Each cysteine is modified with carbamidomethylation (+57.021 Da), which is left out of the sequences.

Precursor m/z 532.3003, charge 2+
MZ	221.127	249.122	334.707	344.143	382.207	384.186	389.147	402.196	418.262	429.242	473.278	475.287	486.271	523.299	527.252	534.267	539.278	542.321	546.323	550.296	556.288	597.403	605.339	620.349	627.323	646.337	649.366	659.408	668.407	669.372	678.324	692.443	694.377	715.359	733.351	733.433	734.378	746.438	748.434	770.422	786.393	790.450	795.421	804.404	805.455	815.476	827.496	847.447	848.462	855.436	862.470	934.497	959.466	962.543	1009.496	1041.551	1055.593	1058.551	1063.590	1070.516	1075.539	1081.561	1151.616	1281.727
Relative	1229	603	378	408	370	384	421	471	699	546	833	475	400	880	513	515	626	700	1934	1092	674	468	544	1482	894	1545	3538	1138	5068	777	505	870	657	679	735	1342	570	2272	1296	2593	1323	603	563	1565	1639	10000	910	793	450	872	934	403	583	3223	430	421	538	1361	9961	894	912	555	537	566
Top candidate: TFFHLSALK 99%
Molecular formula: C52H78N12O12
Theoretical neutral mass: 1062.5862 Da
Mass error: -0.2 ppm
Cleavages seen: 5 of 8
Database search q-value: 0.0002
Precursor neutral mass: 1062.586 Da
Explained peaks: a_2 at 221.127, b_2 at 249.122, y_6^2+ at 334.707, y_4 at 418.262, p-H2O^2+ at 523.299, b_5 at 646.337, y_6 at 668.407, b_6-H2O at 715.359, b_7-H2O at 786.393, b_7 at 804.404, y_7 at 815.476, y_8 at 962.543, p at 1063.590

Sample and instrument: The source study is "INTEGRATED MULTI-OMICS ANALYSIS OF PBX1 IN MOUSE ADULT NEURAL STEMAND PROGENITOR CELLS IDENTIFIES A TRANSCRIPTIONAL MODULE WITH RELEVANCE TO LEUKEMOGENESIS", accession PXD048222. Origin (species): Mus musculus. The digesting enzyme was trypsin. Source instrument: timsTOF Pro 2. Fragment m/z values are singly charged equivalents where a charge could be assigned, and as recorded otherwise.